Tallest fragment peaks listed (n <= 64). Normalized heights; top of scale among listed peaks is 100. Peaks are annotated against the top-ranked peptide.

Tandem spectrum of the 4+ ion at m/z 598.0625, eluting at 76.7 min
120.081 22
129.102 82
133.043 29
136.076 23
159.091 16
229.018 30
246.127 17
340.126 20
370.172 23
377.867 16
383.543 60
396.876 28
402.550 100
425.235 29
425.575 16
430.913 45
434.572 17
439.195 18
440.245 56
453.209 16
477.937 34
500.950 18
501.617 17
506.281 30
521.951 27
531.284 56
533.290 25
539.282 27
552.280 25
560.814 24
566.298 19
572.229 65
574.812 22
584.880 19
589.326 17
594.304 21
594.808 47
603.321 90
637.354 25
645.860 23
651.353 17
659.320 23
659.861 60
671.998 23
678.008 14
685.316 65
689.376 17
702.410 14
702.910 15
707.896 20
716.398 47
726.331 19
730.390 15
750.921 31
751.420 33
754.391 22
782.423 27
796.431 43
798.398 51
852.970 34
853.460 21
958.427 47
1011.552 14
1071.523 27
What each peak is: 133.043: immonium C(cam) | 340.126: int(SDH) | 370.172: y3 | 383.543: b11^3 | 402.550: b12^3 | 439.195: int(SDHV) | 440.245: b13^3 | 453.209: int(LSDH) | 477.937: b14^3 | 506.281: b10^2 | 531.284: b15^3 | 566.298: b11-17^2 | 572.229: y5 | 574.812: b11^2 | 594.808: b12-17^2 | 603.321: b12^2 | 651.353: b13-17^2 | 659.861: b13^2 | 685.316: y6 | 707.896: b14-17^2 | 716.398: b14^2 | 754.391: y21^3 | 796.431: b15^2 | 798.398: y7 | 852.970: b16^2 | 958.427: y8 | 1011.552: b10 | 1071.523: y9
Ranking: {"KELERGVAGAHGLLC(cam)LLSDHVD": 0.90}
Chemical formula: C102H169N31O33S; Monoisotopic mass: 2388.2220 Da; Explained intensity: 57%; Bond coverage: 10 of 21; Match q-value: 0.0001; Measured neutral mass: 2388.221 Da; Stretches of unproven order: E2-A10, S18-D19, H20-D22

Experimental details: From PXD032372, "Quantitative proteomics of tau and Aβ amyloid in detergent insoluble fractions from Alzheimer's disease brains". The sample is from Homo sapiens. Sample details: material: frontal cortex; clinical group: Alzheimer's disease. Digested with Lys-N. Which instrument and fragmentation? Orbitrap Eclipse and HCD.